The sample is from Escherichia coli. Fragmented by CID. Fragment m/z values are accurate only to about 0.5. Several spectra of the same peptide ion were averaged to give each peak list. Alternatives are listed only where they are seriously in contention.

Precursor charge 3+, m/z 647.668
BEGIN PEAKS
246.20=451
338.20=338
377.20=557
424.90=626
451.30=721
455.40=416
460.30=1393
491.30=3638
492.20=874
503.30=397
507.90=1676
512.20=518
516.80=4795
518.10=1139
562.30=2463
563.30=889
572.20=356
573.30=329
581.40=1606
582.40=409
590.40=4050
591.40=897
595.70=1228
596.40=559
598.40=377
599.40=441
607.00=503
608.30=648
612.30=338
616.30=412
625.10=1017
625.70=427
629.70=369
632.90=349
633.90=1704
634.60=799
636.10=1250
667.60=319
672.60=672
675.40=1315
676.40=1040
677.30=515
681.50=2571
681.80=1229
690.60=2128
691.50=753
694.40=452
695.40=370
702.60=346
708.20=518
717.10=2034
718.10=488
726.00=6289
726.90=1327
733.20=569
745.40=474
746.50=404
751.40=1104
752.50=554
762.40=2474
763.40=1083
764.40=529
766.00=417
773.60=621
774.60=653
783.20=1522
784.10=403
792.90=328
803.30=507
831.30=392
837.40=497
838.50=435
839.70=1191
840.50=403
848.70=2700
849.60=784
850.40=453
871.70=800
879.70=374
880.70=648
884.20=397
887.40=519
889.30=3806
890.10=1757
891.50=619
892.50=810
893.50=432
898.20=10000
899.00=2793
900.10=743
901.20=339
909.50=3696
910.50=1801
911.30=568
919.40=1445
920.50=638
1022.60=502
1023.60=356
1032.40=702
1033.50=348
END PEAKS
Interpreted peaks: [(246.20, "y2"), (338.20, "b3"), (377.20, "y3"), (460.30, "b10^2"), (491.30, "y4"), (492.20, "y4 M+1"), (507.90, "b11-H2O^2"), (516.80, "b11^2"), (562.30, "y5"), (563.30, "y5 M+1"), (581.40, "b12-H2O^2"), (590.40, "b12^2"), (595.70, "y11^2"), (633.90, "b13^2"), (675.40, "y6"), (681.50, "b14-H2O^2"), (690.60, "b14^2"), (694.40, "b7"), (717.10, "b15-H2O^2"), (726.00, "b15^2"), (751.40, "b8"), (752.50, "b8 M+1"), (762.40, "y7"), (763.40, "y7 M+1"), (783.20, "b16^2"), (848.70, "b17^2"), (892.50, "y8-NH3"), (898.20, "b18^2"), (909.50, "y8"), (910.50, "y8 M+1"), (919.40, "b10"), (920.50, "b10 M+1"), (1022.60, "y9"), (1023.60, "y9 M+1")]
Candidate sequences: {"HLSPDGSGPALFSLANMVK": "99%"}
Mods: none; Chemical formula: C86H137N23O26S; Monoisotopic mass: 1939.9826 Da; Protein: Cell division protein ZipA (zipA, P77173); Protein positions: 232-250